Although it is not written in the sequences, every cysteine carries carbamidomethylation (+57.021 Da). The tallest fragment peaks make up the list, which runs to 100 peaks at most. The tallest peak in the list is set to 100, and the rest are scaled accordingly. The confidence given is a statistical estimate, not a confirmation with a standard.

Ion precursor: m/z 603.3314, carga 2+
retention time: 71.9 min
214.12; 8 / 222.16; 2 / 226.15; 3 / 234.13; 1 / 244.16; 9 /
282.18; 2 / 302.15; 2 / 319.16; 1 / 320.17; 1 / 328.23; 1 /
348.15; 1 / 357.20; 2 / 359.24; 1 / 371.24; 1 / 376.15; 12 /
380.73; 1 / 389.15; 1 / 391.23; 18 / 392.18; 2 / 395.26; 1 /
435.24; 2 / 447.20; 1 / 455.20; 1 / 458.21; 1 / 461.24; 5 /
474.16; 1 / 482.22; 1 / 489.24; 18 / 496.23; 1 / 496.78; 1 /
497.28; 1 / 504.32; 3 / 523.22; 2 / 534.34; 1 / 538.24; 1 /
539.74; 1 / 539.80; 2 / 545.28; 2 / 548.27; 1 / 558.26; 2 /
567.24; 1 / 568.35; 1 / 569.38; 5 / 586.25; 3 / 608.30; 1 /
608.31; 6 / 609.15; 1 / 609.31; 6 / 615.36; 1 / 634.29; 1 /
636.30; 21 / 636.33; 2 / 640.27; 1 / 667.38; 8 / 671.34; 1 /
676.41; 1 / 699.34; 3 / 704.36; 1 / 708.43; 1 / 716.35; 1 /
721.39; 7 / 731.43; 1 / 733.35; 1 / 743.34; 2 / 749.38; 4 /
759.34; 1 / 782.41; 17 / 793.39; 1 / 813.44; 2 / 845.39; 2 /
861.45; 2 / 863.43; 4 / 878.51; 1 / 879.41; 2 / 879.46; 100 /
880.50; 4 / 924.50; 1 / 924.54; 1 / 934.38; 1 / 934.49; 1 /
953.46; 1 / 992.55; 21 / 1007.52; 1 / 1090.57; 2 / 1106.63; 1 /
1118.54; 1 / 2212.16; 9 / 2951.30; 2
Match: VNLPDYLFPK
Probability: 0.99
Mods: none
Chemical formula: C59H88N12O15
Bond coverage: 7 of 9
Order not fixed by the main ion series: V1-N2, P9-K10
Ion assignments:
ion	m/z
y2	244.16
y3	391.23
y4	504.32
y5	667.38
y6	782.41
y7	879.46
y8	992.55
b2	214.12
y2-H2O	226.15
y7-H2O	861.45
y9-NH3++	545.28
internal PDY	376.15
internal DYL	392.18
internal LPDY	489.24
internal PDYLF	636.30
internal PDYLFP	733.35

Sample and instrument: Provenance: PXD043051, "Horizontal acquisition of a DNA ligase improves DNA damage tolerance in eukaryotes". This sample is of Adineta vaga origin. Conditions of this sample: material: whole animal soluble protein extract. Peptides were produced with trypsin as the protease. Tandem mass spectra were obtained on timsTOF Pro.